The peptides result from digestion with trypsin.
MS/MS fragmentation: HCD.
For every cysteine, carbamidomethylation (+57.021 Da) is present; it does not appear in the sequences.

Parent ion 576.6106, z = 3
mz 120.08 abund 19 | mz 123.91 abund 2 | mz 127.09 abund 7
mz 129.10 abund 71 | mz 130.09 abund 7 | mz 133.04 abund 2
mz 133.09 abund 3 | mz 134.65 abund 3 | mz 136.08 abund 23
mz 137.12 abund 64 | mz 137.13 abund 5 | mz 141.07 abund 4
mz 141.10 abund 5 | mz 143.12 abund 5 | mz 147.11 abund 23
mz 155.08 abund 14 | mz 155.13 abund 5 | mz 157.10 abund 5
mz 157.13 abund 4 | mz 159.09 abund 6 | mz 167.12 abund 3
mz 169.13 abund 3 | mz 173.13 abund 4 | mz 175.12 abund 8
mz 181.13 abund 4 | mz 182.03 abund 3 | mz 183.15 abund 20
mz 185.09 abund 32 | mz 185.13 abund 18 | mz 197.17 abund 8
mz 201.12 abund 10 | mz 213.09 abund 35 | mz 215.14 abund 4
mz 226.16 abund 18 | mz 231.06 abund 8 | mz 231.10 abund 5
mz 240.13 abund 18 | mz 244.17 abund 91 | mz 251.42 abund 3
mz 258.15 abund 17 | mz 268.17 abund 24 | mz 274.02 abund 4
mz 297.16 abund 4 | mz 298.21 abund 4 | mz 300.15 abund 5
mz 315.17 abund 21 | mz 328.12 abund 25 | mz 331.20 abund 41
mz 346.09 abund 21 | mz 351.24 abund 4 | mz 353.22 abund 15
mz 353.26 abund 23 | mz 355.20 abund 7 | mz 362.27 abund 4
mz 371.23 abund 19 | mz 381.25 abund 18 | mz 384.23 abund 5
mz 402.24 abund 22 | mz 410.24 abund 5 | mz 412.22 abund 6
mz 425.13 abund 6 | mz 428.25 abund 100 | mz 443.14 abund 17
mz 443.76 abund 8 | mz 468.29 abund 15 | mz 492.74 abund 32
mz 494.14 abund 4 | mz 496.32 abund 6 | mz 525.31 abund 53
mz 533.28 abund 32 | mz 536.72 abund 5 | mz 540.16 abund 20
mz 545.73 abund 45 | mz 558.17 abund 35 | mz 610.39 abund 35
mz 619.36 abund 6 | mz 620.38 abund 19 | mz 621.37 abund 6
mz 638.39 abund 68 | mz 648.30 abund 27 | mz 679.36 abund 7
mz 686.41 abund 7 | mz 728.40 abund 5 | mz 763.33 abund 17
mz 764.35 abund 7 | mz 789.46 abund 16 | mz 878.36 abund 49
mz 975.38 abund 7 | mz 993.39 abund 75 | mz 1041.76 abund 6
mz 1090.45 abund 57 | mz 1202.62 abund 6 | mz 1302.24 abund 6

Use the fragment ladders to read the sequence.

For the precursor at m/z 576.6106 in charge state 3+, the neutral mass is 1726.810 Da.

y series from the C-terminal end, starting value H2O + H+ (19.018):
y1 147.11: +128.09 = K
y2 244.17: +97.06 = P
y3 331.20: +87.03 = S
y4 402.24: +71.04 = A
y5 533.28: +131.04 = M
y6 648.30: +115.02 = D
y7 763.33: +115.03 = D
y8 878.36: +115.03 = D
y9 993.39: +115.03 = D
y10 1090.45: +97.06 = P
Whole peptide (MH+) minus the last y ion: 637.37 = an open gap

b-ion ladder, read starting at the N-terminus, from a single proton (1.007):
b2 258.15: +257.14 = possibly E + K, or R + T
b3 371.23: +113.08 = L/I
b4 428.25: +57.02 = G
b5 525.31: +97.06 = P
b6 638.39: +113.08 = L/I

So far the sequence reads <257.14>LGPLPDDDDMASPK, with masses in place of the unread parts. Each L may be isoleucine.

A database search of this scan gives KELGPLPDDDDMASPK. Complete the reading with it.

KE accounts for the 257.14 gap (calc. 257.138).
Calculated mass 1726.808 Da; observed 1726.810 Da.

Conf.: 0.99
Matched peaks: int(GP-28) at 127.09 | y1-18 at 129.10 | y1-17 at 130.09 | y1 at 147.11 | int(GP) at 155.08 | y3-18^2 at 157.10 | int(SP) at 185.09 | int(PD) at 213.09 | y2-18 at 226.16 | int(DD) at 231.06 | b2-18 at 240.13 | y2 at 244.17 | b2 at 258.15 | int(LGP) at 268.17 | int(ELG) at 300.15 | int(PDD) at 328.12 | y3 at 331.20 | int(DDD) at 346.09 | b3-18 at 353.22 | b3 at 371.23 | int(LGPL) at 381.25 | y4-18 at 384.23 | y4 at 402.24 | b4-18 at 410.24 | b4 at 428.25 | int(PDDD) at 443.14 | b5 at 525.31 | y5 at 533.28 | y10-18^2 at 536.72 | y10^2 at 545.73 | int(PDDDD) at 558.17 | a6 at 610.39 | b6-18 at 620.38 | b6 at 638.39 | y6 at 648.30 | y7 at 763.33 | y8 at 878.36 | y9-18 at 975.38 | y9 at 993.39 | y10 at 1090.45